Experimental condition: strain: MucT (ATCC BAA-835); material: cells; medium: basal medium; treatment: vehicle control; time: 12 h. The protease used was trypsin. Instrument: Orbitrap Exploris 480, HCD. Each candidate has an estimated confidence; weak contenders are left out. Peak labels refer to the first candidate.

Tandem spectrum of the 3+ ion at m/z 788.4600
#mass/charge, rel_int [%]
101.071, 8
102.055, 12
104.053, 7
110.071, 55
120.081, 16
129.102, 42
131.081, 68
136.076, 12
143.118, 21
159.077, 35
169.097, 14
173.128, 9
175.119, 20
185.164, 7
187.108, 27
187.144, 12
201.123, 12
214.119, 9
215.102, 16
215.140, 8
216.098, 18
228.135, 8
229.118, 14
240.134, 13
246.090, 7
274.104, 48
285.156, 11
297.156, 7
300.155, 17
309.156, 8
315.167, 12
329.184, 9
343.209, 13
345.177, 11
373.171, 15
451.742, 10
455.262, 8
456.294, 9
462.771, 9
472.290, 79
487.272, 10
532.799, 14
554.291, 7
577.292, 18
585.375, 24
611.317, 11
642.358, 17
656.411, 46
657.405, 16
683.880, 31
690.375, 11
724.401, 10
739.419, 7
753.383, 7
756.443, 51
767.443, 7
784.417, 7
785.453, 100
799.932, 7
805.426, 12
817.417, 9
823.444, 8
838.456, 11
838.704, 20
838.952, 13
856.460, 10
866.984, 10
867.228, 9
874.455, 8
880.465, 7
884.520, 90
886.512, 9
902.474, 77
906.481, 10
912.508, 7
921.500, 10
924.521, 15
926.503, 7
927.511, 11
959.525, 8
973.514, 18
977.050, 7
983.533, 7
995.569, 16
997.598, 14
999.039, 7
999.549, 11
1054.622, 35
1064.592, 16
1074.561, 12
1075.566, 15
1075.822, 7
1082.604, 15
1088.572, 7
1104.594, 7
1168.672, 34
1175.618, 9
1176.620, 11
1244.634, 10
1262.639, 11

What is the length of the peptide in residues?
Residue count: 23.

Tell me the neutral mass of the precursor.
By the relation M = (m/z − 1.00728) × 3, M is 2362.358 Da.

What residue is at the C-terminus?
Arginine, i.e. R.

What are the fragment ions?
- 175.119: y_1
- 472.290: y_4
- 585.375: y_5
- 656.411: y_6
- 785.453: y_7
- 884.520: y_8
- 997.598: y_9
- 1054.622: y_10
- 1168.672: y_11
- 983.533: y_19^2
- 756.443: b_7
- 924.521: b_9
- 462.771: b_9^2
- 995.569: b_10
- 1082.604: b_11
- 683.880: b_14^2
- 455.262: y_4-17
- 228.135: y_4-17^2
- 767.443: y_7-18
- 739.419: b_7-17
- 1064.592: b_11-18
- 532.799: b_11-18^2
- 129.102: a_2
- 240.134: PAA internal
- 285.156: LNG internal
- 297.156: SLN-18 internal
- 300.155: VEA internal
- 315.167: SLN internal
- 487.272: LKMN internal
- 554.291: PAASLN internal
- 102.055: imm. E
- 104.053: imm. M

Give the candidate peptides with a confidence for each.
VGLKMNLPAASLNGLVEALPSLR
Est. probability: 99%
Other possibilities: none close

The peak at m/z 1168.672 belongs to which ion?
The ion at m/z 1168.672 is y_11, corresponding to the last 11 residues (NGLVEALPSLR), charge 1+.